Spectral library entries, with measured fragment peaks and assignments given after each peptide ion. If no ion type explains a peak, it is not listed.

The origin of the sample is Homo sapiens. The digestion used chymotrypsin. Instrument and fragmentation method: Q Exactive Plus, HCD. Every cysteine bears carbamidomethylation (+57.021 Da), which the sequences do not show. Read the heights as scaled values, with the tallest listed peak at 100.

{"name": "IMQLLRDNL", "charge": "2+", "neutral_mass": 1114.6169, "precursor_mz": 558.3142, "productMz": [101.071,104.053,132.102,199.180,214.155,217.136,227.175,229.118,242.149,245.131,246.145,260.106,373.190,427.248,484.253,486.269,493.261,500.249,517.271,612.341,613.330,630.356,726.409,743.439,853.486,854.475,870.486,871.497,967.498,984.522,985.516,1002.538], "abundance": [43,13,13,6,4,91,4,28,5,21,9,14,20,26,3,5,4,6,21,3,6,40,3,57,10,25,3,100,4,5,15,32], "ion": ["imm(Q)","imm(M)","y1","int LL-CO","int QL-CO","a2","int LL","y2-NH3","int QL","b2","y2","int MQ","b3","y7-H2O^2","b8-NH3^2","b4","y8-NH3^2","y4-NH3","y4","y5-H2O","y5-NH3","y5","y6-NH3","y6","y7-H2O","y7-NH3","b7","y7","b8-NH3","b8","y8-NH3","y8"]}
Estimated probability: 0.99

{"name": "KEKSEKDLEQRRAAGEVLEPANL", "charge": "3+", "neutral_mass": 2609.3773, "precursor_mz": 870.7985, "productMz": [101.071,132.102,141.102,169.097,186.088,228.134,229.118,240.134,246.145,258.145,283.140,317.182,397.207,414.234,543.276,827.432,845.434,864.800,865.125,883.477,928.472,1034.565,1069.550,1087.574,1090.565,1099.081,1113.080,1177.122,1183.128], "abundance": [4,5,4,4,4,6,15,12,24,5,15,3,4,37,3,92,7,14,52,13,5,9,5,52,15,100,11,16,35], "ion": ["imm(Q)","y1","int PA-CO","int PA","int AN","b4-H2O^2","y2-NH3","b2-H2O","y2","b2","int PAN","y3","y4-NH3","y4","y5","b7-H2O","b7","precursor-H2O^3","precursor-NH3^3","y16^2","b16^2","b18^2","y19^2","b9","b19-NH3^2","b19^2","y20^2","y21^2","b21^2"]}
Estimated probability: 0.99

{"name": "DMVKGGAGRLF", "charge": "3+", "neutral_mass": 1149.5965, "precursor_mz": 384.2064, "productMz": [104.053,120.081,166.086,186.088,203.121,219.080,228.170,231.116,243.144,247.076,279.170,394.725,403.238,452.772,492.294,518.293,563.331,620.353,677.373,805.463], "abundance": [8,22,11,2,5,45,10,2,2,6,1,9,41,10,27,1,3,12,100,6], "ion": ["imm(M)","imm(F)","y1","int GGA","int MV-CO","a2","int VK","int MV","int KGG","b2","y2","y8-NH3^2","y8^2","y9^2","y4","y10^2","y5","y6","y7","y8"]}
Estimated probability: 0.99